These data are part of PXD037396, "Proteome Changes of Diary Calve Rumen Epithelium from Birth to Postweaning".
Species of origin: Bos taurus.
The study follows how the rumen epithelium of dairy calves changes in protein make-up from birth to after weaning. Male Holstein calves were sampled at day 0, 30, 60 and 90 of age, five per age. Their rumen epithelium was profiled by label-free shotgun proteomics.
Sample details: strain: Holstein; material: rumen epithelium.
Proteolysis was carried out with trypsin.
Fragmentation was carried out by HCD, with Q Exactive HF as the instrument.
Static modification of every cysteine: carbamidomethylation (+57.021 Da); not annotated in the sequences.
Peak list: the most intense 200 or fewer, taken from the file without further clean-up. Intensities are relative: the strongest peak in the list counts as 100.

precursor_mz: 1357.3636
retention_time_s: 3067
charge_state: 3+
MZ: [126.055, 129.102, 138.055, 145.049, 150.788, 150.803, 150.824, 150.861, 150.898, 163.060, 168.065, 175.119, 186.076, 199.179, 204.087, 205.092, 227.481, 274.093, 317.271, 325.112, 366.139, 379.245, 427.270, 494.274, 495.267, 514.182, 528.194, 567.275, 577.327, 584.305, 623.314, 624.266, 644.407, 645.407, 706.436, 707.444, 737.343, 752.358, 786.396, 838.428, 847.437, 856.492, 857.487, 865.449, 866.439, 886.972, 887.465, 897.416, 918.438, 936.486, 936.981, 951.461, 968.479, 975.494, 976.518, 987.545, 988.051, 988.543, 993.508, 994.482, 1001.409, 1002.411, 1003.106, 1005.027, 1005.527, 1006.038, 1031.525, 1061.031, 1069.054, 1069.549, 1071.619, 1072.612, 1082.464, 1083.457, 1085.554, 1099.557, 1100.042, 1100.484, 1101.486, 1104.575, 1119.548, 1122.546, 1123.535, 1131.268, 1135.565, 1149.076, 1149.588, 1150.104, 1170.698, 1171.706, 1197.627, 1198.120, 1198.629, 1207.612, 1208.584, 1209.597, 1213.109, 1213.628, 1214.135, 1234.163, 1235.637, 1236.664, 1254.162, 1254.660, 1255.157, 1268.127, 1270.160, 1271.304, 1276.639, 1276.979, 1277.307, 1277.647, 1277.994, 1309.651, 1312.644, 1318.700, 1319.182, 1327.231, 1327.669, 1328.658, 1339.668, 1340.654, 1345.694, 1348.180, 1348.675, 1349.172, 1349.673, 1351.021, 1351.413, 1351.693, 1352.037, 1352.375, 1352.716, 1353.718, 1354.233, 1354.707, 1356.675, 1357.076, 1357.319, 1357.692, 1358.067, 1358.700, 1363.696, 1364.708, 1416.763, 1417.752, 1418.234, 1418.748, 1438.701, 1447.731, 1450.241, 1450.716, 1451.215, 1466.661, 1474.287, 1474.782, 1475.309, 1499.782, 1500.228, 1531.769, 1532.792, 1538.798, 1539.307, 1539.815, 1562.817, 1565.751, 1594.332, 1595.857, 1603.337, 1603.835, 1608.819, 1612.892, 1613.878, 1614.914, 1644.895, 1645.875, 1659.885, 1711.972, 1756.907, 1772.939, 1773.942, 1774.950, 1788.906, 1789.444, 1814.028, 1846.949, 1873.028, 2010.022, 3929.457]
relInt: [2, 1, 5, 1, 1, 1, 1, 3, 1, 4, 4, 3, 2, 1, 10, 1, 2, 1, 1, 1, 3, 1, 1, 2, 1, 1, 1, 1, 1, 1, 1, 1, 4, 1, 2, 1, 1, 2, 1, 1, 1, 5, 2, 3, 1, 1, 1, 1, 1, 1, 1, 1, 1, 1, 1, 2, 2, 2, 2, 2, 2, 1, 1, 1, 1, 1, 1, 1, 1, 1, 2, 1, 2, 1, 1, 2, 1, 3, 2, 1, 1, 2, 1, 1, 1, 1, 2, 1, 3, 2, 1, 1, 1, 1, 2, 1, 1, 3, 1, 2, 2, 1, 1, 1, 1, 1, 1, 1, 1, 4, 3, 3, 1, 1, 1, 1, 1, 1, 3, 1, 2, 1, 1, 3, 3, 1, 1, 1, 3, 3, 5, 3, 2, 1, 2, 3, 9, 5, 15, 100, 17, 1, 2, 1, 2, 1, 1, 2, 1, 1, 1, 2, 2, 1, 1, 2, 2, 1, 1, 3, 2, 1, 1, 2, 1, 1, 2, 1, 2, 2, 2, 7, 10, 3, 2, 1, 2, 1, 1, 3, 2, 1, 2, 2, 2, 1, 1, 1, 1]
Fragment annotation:
y1	175.119
b3	379.245
b4	494.274
y11-NH3^2+	577.327
b5	623.314
y6	644.407
y6 isotope	645.407
b6	752.358
b7-H2O	847.437
y8	856.492
b7	865.449
y16^2+	886.972
b8-H2O	975.494
b8	993.508
y18^2+	1005.027
y18^2+ isotope	1005.527
b17^2+	1031.525
y19^2+	1069.054
y19^2+ isotope	1069.549
y10	1071.619
b18^2+	1100.042
b9	1122.546
b19^2+	1149.588
y11	1170.698
y11 isotope	1171.706
y21^2+	1197.627
y21^2+ isotope	1198.120
y21^2+ 2nd isotope	1198.629
b20^2+	1213.628
b20^2+ isotope	1214.135
b10	1235.637
y22^2+	1254.162
y22^2+ isotope	1254.660
y22^2+ 2nd isotope	1255.157
b21^2+	1270.160
y33^3+	1276.979
y33^3+ isotope	1277.307
y33^3+ 2nd isotope	1277.647
y23-H2O^2+	1309.651
y23^2+	1318.700
b22^2+	1327.669
b11-H2O	1345.694
p-NH3^3+	1351.693
p-NH3^3+ isotope	1352.037
p-NH3^3+ 2nd isotope	1352.375
p-NH3^3+ 3rd isotope	1352.716
b11	1363.696
b11 isotope	1364.708
y13	1416.763
y25^2+	1418.234
b24^2+	1450.716
b24^2+ isotope	1451.215
b25^2+	1500.228
y14	1531.769
y28-H2O^2+	1594.332
y28^2+	1603.337
y28^2+ isotope	1603.835
y15	1644.895
y29^2+	1659.885
y16	1772.939
y16 isotope	1773.942
y16 2nd isotope	1774.950
y31^2+	1788.906
Best match: KLHDEEIQELQAQ[+0.9840]IQEQHVQIDMDVSKPDLTAALR (uncertain); else KLHDEEIQELQAQIQEQHVQIDMDVSKPDLTAALR with an M+1 precursor (uncertain); else KLHDEEIQELQAQIQ[+0.9840]EQHVQIDMDVSKPDLTAALR (outside chance)
Species: Bos taurus
Neutral mass: 4069.069 Da